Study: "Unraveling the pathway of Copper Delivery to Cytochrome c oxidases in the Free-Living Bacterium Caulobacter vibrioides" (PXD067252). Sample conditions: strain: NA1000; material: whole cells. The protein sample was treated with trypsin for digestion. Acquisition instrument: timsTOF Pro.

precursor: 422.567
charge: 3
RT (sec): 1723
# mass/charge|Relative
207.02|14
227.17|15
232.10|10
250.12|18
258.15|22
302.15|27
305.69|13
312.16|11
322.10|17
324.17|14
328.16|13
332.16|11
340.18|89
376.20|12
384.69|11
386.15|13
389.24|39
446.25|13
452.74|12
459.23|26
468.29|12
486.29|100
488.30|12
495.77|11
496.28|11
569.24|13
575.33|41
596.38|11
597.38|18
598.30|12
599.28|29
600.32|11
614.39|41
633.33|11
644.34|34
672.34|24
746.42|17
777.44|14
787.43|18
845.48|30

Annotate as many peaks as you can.
y2-H2O 258.15
int. PLE 340.18
y3 389.24
y7++ 446.25
y4 486.29
b8++ 495.77
y5-H2O 596.38
y5 614.39
y6 777.44

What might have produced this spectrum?
FQVNYKPLEK [99%]